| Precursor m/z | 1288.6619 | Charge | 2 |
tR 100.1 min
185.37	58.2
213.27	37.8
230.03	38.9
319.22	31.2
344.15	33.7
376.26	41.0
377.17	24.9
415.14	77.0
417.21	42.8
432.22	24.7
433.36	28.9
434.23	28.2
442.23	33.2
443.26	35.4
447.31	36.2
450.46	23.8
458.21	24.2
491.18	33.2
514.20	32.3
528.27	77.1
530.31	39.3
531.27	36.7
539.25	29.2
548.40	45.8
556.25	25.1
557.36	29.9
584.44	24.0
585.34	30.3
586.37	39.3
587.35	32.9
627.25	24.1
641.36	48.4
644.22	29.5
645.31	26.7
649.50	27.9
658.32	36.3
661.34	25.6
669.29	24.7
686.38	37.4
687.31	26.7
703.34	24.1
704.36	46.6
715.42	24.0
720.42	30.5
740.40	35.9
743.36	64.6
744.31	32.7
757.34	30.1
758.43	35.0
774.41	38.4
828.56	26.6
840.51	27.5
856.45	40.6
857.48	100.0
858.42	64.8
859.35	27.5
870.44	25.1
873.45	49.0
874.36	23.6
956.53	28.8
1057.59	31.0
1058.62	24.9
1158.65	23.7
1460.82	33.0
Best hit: VINDNFGIVEGLM[+15.9949]TTVHATTATQK (prob. 0.90)
Modified residues: oxidation on M13
Molecular formula: C111H182N30O38S
Monoisotopic mass: 2575.2952 Da
Error: +5.4 ppm
Backbone bonds with an ion: 13 of 23
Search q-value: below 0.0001
Measured neutral mass: 2575.309 Da
Order not fixed by the main ion series: V1-I2, N3-D4, G7-I8, V9-T14, T22-K24
Fragment assignments:
185.37	58.2 "?"
213.27	37.8 "b2"
230.03	38.9 "?"
319.22	31.2 "?"
344.15	33.7 "?"
376.26	41.0 "y3"
377.17	24.9 "?"
415.14	77.0 "?"
417.21	42.8 "?"
432.22	24.7 "?"
433.36	28.9 "?"
434.23	28.2 "?"
442.23	33.2 "b4"
443.26	35.4 "?"
447.31	36.2 "y4"
450.46	23.8 "?"
458.21	24.2 "?"
491.18	33.2 "?"
514.20	32.3 "?"
528.27	77.1 "a5"
530.31	39.3 "?"
531.27	36.7 "?"
539.25	29.2 "b5-NH3"
548.40	45.8 "y5"
556.25	25.1 "b5"
557.36	29.9 "?"
584.44	24.0 "?"
585.34	30.3 "?"
586.37	39.3 "?"
587.35	32.9 "?"
627.25	24.1 "?"
641.36	48.4 "?"
644.22	29.5 "?"
645.31	26.7 "?"
649.50	27.9 "y6"
658.32	36.3 "?"
661.34	25.6 "?"
669.29	24.7 "?"
686.38	37.4 "b6-NH3"
687.31	26.7 "?"
703.34	24.1 "b6"
704.36	46.6 "?"
715.42	24.0 "?"
720.42	30.5 "y7"
740.40	35.9 "?"
743.36	64.6 "b7-NH3"
744.31	32.7 "b7-NH3 isotope"
757.34	30.1 "?"
758.43	35.0 "?"
774.41	38.4 "?"
828.56	26.6 "?"
840.51	27.5 "y8-NH3"
856.45	40.6 "b8-NH3"
857.48	100.0 "y8"
858.42	64.8 "y8 isotope"
859.35	27.5 "?"
870.44	25.1 "?"
873.45	49.0 "b8"
874.36	23.6 "b8 isotope"
956.53	28.8 "y9"
1057.59	31.0 "y10"
1058.62	24.9 "y10 isotope"
1158.65	23.7 "b11 or y11"
1460.82	33.0 "?"

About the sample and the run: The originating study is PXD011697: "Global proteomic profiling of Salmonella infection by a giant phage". The sample: organism: Salmonella enterica serovar Typhimurium; material: cells; medium: M9CA medium with glucose. The protein sample was treated with trypsin for digestion. Measurements were performed with Orbitrap Fusion Lumos as the instrument. The fragment scans are low resolution (about ±0.5 m/z).